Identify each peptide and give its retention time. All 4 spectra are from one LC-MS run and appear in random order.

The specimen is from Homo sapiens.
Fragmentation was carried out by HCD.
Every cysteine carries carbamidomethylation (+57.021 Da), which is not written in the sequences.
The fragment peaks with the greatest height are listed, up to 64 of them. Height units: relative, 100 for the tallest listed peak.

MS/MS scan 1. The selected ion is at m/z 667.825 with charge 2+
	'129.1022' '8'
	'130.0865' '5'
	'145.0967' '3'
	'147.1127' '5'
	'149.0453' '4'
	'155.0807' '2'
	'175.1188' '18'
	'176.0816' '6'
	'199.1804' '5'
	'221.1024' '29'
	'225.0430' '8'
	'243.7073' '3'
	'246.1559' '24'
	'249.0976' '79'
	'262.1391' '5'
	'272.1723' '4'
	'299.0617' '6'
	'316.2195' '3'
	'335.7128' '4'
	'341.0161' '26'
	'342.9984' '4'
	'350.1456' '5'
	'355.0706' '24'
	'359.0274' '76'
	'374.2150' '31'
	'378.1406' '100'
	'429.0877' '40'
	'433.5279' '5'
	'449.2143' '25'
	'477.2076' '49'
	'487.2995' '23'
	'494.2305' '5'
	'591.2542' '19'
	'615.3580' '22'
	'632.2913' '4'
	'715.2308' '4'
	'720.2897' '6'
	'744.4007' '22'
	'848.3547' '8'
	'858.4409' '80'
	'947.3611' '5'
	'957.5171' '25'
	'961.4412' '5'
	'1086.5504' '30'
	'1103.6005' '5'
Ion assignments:
* 175.1188 = y1 +R
* 246.1559 = y2 +A
* 374.2150 = y3 +Q
* 487.2995 = y4 +L
* 615.3580 = y5 +Q
* 744.4007 = y6 +E
* 858.4409 = y7 +N
* 957.5171 = y8 +V
* 1086.5504 = y9 +E
* 249.0976 = b2 +(pyro)-QH
* 378.1406 = b3 +E
* 477.2076 = b4 +V
* 591.2542 = b5 +N
* 720.2897 = b6 +E
* 848.3547 = b7 +Q
* 961.4412 = b8 +L
* 221.1024 = a2
* 350.1456 = a3
* 449.2143 = a4
Candidate sequences:
  (pyro)-QHEVNEQLQAR 0.99
Recorded at 25.4 min

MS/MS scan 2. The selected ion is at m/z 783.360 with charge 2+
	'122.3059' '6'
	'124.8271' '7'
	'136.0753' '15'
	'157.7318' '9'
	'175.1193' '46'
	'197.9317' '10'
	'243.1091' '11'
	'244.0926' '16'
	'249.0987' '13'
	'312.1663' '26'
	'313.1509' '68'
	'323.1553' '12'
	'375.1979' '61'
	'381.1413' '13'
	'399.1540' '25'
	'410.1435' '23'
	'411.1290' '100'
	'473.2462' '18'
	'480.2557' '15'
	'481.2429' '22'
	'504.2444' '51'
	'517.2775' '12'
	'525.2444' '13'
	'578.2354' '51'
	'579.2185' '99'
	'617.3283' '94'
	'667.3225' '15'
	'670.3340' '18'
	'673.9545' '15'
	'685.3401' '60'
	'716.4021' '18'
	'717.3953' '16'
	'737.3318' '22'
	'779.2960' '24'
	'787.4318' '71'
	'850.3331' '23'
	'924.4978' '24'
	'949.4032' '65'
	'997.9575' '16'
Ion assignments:
* 175.1193 = y1 +R
* 375.1979 = y3 +AE
* 504.2444 = y4 +E
* 617.3283 = y5 +L
* 716.4021 = y6 +V
* 787.4318 = y7 +A
* 924.4978 = y8 +H
* 670.3340 = y12++
* 399.1540 = b4
* 779.2960 = b7 +QDH
* 850.3331 = b8 +A
* 949.4032 = b9 +V
* 381.1413 = b4-H2O
* 244.0926 = internal QD
Candidate sequences:
  (pyro)-QDATQDHAVLEAER 0.99
Recorded at 29.1 min

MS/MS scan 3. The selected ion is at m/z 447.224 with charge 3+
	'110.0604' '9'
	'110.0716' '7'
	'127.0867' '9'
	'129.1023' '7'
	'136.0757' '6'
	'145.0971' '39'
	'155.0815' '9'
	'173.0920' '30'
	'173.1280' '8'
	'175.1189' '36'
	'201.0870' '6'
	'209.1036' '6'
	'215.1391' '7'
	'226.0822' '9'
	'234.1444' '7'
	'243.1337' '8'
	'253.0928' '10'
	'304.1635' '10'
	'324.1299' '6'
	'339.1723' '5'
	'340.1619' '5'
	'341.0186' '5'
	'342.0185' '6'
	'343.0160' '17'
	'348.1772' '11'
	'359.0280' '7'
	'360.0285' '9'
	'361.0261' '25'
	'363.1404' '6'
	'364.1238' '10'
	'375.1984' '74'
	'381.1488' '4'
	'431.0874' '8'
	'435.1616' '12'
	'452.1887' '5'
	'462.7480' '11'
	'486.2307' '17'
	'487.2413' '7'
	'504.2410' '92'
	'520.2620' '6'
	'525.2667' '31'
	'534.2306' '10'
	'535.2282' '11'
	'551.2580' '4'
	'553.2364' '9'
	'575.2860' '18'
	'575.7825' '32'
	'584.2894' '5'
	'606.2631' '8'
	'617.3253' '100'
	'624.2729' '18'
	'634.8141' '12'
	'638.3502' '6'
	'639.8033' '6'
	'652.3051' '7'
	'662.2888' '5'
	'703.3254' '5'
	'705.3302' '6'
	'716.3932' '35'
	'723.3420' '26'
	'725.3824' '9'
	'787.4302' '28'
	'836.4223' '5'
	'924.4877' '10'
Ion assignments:
* 175.1189 = y1 +R
* 304.1635 = y2 +E
* 375.1984 = y3 +A
* 504.2410 = y4 +E
* 617.3253 = y5 +L
* 716.3932 = y6 +V
* 787.4302 = y7 +A
* 924.4877 = y8 +H
* 462.7480 = y8++
* 520.2620 = y9++ +D
* 584.2894 = y10++ +Q
* 634.8141 = y11++ +T
* 173.0920 = b2 +AT
* 553.2364 = b5 +QDH
* 624.2729 = b6 +A
* 723.3420 = b7 +V
* 836.4223 = b8 +L
* 486.2307 = y4-H2O
* 575.2860 = y10-H2O++
* 575.7825 = y10-NH3++
* 155.0815 = b2-H2O
* 535.2282 = b5-H2O
* 606.2631 = b6-H2O
* 705.3302 = b7-H2O
* 145.0971 = a2
* 201.0870 = internal EA
* 209.1036 = internal HA
* 215.1391 = internal LE-CO
* 243.1337 = internal LE
* 253.0928 = internal DH
* 324.1299 = internal DHA
* 381.1488 = internal QDH
* 452.1887 = internal QDHA
* 110.0716 = imm(H)
Candidate sequences:
  ATQDHAVLEAER 0.99
Recorded at 23.3 min

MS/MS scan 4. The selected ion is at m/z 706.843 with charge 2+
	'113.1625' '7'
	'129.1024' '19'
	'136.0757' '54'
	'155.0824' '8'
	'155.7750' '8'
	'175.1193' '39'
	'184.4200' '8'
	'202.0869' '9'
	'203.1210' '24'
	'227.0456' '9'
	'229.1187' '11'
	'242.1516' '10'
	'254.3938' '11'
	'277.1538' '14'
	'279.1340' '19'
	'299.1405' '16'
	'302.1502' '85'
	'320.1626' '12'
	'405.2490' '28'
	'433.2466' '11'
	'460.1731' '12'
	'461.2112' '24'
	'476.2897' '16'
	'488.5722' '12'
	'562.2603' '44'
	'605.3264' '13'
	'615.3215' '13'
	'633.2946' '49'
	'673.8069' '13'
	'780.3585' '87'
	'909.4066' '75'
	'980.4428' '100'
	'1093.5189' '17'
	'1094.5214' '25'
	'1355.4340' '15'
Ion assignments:
* 175.1193 = y1 +R
* 461.2112 = y4 +GND
* 562.2603 = y5 +T
* 633.2946 = y6 +A
* 780.3585 = y7 +F
* 909.4066 = y8 +E
* 980.4428 = y9 +A
* 1093.5189 = y10 +L
* 615.3215 = b5-H2O
* 277.1538 = internal YL
* 302.1502 = internal FAT-H2O
* 320.1626 = internal FAT
* 136.0757 = imm(Y)
Candidate sequences:
  RYLAEFATGNDR 0.90
Recorded at 43.5 min